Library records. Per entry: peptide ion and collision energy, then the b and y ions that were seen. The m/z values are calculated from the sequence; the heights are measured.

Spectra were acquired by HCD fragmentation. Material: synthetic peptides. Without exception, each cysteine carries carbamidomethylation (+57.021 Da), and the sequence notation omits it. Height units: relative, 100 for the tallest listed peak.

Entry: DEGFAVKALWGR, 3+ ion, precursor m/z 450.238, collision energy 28
175.119 2 y1
232.140 6 y2
245.077 26 b2
302.098 8 b3
365.722 16 y6^2+
415.256 11 y7^2+
418.220 23 y3
450.774 29 y8^2+
524.309 13 y9^2+
531.304 15 y4
552.819 100 y10^2+
602.341 38 y5
617.341 4 y11^2+
730.436 26 y6
818.404 2 b8
829.504 7 y7
900.541 5 y8

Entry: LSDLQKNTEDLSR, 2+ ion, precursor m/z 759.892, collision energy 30
175.119 13 y1
201.123 14 b2
262.151 9 y2
316.150 68 b3
375.235 43 y3
429.234 19 b4
481.749 8 y8^2+
490.262 16 y4
545.778 8 y9^2+
557.293 19 b5
602.320 32 y10^2+
619.305 13 y5
659.833 39 y11^2+
685.388 4 b6
703.350 48 y12^2+
720.352 35 y6
799.431 8 b7
834.395 100 y7
900.479 1 b8
962.490 98 y8
1029.521 4 b9
1090.549 41 y9
1144.548 14 b10
1203.633 7 y10
1257.632 2 b11
1318.660 6 y11

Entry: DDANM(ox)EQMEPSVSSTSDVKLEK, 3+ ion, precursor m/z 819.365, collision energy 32
147.113 15 y1
231.061 86 b2
276.155 10 y2
302.098 37 b3
389.239 21 y3
416.141 36 b4
503.774 6 y9^2+
517.334 35 y4
547.290 13 y10^2+
616.403 29 y5
688.867 49 y13^2+
753.388 8 y14^2+
818.462 33 y7
818.909 12 y15^2+
882.938 22 y16^2+
919.509 28 y8
947.459 12 y17^2+
1006.542 47 y9
1020.977 8 y18^2+
1080.361 6 b9
1093.573 100 y10
1192.642 19 y11
1279.674 19 y12
1376.727 90 y13
1505.769 12 y14